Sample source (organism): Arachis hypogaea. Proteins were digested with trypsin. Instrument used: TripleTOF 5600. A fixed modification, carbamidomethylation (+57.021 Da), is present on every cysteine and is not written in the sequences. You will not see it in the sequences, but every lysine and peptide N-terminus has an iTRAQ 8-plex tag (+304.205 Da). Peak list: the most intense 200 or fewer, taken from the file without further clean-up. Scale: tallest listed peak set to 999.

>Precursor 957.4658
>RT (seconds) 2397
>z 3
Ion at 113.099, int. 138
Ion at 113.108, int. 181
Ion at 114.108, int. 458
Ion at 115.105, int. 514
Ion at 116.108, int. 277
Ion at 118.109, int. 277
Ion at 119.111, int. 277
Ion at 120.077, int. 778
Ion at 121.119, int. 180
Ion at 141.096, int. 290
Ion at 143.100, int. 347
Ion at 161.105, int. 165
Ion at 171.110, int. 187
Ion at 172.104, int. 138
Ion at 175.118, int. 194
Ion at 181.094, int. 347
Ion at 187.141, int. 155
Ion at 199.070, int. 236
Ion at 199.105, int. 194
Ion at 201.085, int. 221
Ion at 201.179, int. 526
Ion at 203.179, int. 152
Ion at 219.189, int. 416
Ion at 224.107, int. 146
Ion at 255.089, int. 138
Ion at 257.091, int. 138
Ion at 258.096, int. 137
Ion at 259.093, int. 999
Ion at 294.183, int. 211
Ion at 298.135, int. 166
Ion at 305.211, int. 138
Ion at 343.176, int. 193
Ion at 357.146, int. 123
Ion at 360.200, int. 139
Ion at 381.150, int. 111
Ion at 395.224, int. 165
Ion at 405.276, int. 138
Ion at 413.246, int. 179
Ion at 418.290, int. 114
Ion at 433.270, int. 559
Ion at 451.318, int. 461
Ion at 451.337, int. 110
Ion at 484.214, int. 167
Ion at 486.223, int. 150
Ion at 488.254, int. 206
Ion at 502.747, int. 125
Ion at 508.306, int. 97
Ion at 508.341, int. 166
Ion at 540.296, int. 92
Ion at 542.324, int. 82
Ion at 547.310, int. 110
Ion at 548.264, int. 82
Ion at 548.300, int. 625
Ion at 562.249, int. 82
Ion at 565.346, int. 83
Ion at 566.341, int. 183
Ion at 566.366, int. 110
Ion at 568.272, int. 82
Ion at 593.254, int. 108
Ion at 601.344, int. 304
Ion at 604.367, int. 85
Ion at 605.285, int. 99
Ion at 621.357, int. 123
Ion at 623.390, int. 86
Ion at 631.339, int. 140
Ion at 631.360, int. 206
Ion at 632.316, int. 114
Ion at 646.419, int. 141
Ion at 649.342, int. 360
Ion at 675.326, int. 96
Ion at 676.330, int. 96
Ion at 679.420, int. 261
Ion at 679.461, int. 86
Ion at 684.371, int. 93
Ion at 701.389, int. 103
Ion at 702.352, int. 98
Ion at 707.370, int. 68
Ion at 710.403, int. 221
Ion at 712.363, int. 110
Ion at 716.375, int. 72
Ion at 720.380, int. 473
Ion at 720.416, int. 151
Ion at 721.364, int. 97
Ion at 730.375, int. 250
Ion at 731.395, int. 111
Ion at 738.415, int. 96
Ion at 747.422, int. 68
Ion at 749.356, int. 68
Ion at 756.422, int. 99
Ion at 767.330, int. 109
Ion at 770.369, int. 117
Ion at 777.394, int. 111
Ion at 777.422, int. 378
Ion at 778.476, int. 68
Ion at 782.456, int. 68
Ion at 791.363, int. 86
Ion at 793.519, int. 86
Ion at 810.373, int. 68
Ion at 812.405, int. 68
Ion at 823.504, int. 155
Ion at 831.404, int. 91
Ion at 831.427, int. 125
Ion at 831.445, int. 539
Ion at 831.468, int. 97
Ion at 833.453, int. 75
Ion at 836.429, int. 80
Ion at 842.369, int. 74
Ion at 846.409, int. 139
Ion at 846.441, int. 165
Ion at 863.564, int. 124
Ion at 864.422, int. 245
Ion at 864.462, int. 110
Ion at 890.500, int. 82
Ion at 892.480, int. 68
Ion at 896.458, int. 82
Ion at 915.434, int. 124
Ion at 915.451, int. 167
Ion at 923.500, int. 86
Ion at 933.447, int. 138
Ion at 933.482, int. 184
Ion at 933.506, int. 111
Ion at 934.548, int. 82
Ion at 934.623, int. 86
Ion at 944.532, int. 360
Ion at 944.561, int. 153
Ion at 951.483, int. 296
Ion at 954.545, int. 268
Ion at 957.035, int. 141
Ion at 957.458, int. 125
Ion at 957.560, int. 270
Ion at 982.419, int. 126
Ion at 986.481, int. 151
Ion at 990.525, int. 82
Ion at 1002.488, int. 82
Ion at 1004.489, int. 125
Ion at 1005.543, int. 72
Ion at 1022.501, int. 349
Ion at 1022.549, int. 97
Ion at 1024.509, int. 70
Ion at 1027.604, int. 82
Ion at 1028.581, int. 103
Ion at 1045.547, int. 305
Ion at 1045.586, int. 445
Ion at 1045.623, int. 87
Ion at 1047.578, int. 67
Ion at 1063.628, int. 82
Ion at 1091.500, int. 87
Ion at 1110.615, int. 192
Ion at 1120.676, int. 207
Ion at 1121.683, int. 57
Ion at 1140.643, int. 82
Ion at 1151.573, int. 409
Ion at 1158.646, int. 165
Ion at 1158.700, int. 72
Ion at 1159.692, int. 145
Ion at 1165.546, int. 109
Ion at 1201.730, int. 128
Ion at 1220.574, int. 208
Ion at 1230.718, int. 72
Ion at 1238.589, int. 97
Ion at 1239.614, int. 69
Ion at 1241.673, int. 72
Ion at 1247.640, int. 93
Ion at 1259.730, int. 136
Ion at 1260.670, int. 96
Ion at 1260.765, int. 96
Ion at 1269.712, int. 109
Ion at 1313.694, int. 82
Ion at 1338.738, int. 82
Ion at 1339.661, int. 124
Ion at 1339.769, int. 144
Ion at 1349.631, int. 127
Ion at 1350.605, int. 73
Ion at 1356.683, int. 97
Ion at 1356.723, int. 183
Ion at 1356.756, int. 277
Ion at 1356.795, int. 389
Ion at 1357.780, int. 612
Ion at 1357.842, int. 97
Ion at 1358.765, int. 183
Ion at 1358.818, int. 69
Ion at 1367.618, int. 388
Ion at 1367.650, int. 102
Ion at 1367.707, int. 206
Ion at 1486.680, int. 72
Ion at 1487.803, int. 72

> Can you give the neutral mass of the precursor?
2869.376 Da; that is (m/z − 1.00728) times 3.

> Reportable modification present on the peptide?
No, none.

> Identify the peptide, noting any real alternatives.
QDTAGSSAESEFPTLTLTEIQNAR (prob. 0.99)

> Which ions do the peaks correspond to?
175.118 -> y1 | 360.200 -> y3 | 488.254 -> y4 | 601.344 -> y5 | 730.375 -> y6 | 831.427 -> y7 | 944.532 -> y8 | 1045.547 -> y9 | 1158.646 -> y10 | 1356.756 -> y12 | 433.270 -> b1 | 548.300 -> b2 | 649.342 -> b3 | 720.380 -> b4 | 777.394 -> b5 | 864.422 -> b6 | 951.483 -> b7 | 1022.501 -> b8 | 1238.589 -> b10 | 1367.618 -> b11 | 343.176 -> y3-NH3 | 712.363 -> y6-H2O | 1140.643 -> y10-H2O | 1241.673 -> y11-H2O | 1338.738 -> y12-H2O | 631.339 -> b3-H2O | 632.316 -> b3-NH3 | 846.441 -> b6-H2O | 933.447 -> b7-H2O | 1004.489 -> b8-H2O | 1220.574 -> b10-H2O | 1349.631 -> b11-H2O | 1350.605 -> b11-NH3 | 405.276 -> a1 | 621.357 -> a3 | 305.211 -> intact tag | 113.108 -> tag reporter | 114.108 -> tag reporter | 115.105 -> tag reporter | 116.108 -> tag reporter | 118.109 -> tag reporter | 119.111 -> tag reporter | 121.119 -> tag reporter